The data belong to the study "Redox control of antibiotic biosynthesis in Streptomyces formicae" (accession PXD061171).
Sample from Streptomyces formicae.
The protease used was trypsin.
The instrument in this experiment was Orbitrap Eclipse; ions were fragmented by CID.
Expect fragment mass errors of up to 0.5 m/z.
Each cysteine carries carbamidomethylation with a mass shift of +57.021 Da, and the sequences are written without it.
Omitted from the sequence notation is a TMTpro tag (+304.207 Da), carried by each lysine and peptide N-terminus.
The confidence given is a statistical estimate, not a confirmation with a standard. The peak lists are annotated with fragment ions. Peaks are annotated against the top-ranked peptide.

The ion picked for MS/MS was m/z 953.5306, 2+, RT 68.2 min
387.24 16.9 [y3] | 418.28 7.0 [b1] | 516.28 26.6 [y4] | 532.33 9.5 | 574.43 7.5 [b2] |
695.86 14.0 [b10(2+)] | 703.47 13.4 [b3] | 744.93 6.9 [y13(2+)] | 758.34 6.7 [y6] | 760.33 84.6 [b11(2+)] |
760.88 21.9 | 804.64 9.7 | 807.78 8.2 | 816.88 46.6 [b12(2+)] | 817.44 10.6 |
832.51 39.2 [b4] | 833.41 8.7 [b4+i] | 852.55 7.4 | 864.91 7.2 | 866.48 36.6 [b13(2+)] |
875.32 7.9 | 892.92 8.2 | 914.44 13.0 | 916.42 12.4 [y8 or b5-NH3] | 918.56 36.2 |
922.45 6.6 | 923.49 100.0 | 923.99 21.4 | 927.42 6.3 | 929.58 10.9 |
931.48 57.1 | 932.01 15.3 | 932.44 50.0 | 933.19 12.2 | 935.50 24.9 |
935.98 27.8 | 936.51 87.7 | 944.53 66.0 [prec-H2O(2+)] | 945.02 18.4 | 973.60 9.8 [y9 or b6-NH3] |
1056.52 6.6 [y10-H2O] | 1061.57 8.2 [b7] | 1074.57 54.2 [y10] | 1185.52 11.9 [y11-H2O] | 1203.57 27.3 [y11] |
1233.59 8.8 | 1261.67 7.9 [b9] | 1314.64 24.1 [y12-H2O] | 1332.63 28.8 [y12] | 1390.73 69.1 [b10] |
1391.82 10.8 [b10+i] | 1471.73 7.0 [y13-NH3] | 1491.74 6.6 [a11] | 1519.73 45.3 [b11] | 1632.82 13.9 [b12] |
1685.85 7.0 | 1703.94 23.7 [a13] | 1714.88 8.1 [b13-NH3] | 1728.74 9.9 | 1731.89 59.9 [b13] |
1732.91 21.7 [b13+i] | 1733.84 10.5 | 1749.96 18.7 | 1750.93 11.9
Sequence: LREETGASLEEIVR
Match confidence: 99%
Modifications: only the fixed ones; Calculated mass: 1905.0492 Da; Bond coverage: 11 of 13; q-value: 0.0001; From protein: NAD-specific glutamate dehydrogenase, large form (KY5_3163c, A0A291Q8Z4); Taxon: Streptomyces formicae